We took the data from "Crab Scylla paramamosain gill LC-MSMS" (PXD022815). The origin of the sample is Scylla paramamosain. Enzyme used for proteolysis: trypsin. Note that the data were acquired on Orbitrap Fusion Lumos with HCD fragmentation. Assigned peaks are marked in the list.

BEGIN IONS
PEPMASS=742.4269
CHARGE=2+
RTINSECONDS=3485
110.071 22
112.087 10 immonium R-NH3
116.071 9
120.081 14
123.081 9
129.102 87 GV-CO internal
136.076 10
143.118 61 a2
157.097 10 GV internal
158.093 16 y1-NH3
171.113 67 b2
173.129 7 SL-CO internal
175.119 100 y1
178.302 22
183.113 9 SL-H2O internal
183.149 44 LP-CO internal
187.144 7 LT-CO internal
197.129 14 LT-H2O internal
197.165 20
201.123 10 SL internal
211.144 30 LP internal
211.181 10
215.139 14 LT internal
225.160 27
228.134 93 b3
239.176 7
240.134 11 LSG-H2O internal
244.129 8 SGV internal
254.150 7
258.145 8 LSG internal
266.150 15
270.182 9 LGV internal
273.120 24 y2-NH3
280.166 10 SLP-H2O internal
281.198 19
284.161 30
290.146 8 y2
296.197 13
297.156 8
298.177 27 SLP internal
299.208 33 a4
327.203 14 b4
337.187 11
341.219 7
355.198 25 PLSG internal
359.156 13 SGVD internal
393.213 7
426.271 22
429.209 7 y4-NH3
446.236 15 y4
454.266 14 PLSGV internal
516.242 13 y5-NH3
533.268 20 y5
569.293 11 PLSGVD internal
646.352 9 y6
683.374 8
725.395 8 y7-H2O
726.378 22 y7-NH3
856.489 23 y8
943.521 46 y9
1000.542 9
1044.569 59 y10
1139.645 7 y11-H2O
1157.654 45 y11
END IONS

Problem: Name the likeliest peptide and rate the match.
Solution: GLGVLTSLPLSGVDR 99%

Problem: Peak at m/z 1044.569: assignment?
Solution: mz=1044.569; ion=y10; description=the last 10 residues (TSLPLSGVDR), charge 1+

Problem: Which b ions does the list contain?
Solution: b2, b3 and b4.